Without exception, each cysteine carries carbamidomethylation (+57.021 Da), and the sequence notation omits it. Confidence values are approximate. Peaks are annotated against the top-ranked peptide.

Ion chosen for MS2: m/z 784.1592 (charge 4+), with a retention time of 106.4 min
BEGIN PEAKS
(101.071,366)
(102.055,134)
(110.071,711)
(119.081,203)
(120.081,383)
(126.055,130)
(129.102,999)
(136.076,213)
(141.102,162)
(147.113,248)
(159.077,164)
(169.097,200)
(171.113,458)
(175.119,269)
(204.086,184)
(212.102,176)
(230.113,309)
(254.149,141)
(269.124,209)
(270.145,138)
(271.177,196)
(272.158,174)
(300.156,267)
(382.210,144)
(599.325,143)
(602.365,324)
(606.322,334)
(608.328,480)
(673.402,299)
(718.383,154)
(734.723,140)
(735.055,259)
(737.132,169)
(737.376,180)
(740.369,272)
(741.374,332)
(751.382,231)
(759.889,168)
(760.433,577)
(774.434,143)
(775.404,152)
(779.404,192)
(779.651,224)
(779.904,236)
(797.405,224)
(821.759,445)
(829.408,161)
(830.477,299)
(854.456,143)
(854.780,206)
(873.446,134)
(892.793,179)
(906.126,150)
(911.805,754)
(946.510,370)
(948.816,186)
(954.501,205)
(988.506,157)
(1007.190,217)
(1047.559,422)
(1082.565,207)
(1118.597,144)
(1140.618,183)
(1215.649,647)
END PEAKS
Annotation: y1 +R at 175.12, y6 at 602.37, y7 +A at 673.40, y8 +S at 760.43, y9 +W at 946.51, y10 +T at 1047.56, y11 +A at 1118.60, y12 +P at 1215.65, y12(2+) at 608.33, y16(2+) at 797.41, y22(3+) at 734.72, y24(3+) +NF at 821.76, y25(3+) +V at 854.78, y26(3+) +N at 892.79, y27(3+) +G at 911.81, b2 +IG at 171.11, b3 +T at 272.16, y12-18(2+) at 599.33, y15-17(2+) at 740.37, b3-18 at 254.15, b4-18 at 382.21, precursor-18(4+) at 779.40, precursor-17(4+) at 779.65, internal-PA-28 at 141.10, internal-GT at 159.08, internal-PA at 169.10, internal-TQ-18 at 212.10, internal-TQ at 230.11, internal-PAT at 270.15, imm(Q) at 101.07, imm(H) at 110.07, imm(F) at 120.08, y22(3+) 13C at 735.06, precursor-17(4+) 13C at 779.90
Putative peptide: IGTQGNVNFGGRPQLPGSHPATWSAGGIISR as its M+1 isotope (prob. 0.90)
Formula: C137H214N44O41
Intensity explained: 61%
Precursor neutral mass: 3132.608 Da (M+1 peak)

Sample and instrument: Sample origin: Homo sapiens. Sample conditions: strain: primary erythroid progenitor (CFU-E) cells; material: whole cell lysate; clinical group: healthy donor; treatment: unstimulated, growth factor deprived; method: label-free LC-MS/MS, Q Exactive. Enzyme: trypsin. Peptide fragmentation: HCD.